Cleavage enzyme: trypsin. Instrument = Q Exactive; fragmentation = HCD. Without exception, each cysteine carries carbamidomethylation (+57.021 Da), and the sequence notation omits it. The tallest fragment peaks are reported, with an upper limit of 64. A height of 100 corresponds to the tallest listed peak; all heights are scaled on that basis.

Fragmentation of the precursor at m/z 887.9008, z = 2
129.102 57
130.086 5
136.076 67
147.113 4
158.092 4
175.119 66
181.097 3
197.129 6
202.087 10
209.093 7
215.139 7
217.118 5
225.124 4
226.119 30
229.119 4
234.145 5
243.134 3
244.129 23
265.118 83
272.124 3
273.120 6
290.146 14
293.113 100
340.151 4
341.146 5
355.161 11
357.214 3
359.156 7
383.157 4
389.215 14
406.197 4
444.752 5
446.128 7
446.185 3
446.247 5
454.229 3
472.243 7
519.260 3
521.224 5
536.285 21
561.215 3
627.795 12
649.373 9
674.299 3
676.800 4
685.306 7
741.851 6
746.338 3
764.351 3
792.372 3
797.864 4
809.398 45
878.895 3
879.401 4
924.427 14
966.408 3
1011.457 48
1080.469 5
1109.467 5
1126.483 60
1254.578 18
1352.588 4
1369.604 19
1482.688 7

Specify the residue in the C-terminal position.
That is arginine (R).

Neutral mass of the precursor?
That works out to 1773.787 Da: (m/z − 1.00728) × 2.

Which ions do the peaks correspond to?
175.119 y1; 290.146 y2; 389.215 y3; 536.285 y4; 649.373 y5; 809.398 y6; 924.427 y7; 1011.457 y8; 1126.483 y9; 1254.578 y10; 627.795 y10++; 1369.604 y11; 685.306 y11++; 1482.688 y12; 741.851 y12++; 293.113 b2; 406.197 b3; 521.224 b4; 764.351 b6; 966.408 b8; 158.092 y1-NH3; 273.120 y2-NH3; 519.260 y4-NH3; 792.372 y6-NH3; 1109.467 y9-NH3; 1352.588 y11-NH3; 676.800 y11-NH3++; 797.864 y13-NH3++; 746.338 b6-H2O; 265.118 a2; 878.895 parent-H2O++; 215.139 internal-EI-CO; 225.124 internal-EI-H2O; 229.119 internal-ID; 243.134 internal-EI; 244.129 internal-DK; 357.214 internal-IDK; 359.156 internal-DKD; 472.243 internal-IDKD; 136.076 imm(Y); 879.401 parent-H2O++ isotope

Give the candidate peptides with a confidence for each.
YEIDKDSDCLFVDR
P(correct): 0.99

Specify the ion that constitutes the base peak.
The identity of the m/z 293.113 peak is b2: the first 2 residues (YE), charge 1+.

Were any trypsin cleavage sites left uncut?
1 (after K5).

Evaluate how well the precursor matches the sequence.
The calculated m/z is 887.9013, so the error is -0.5 ppm.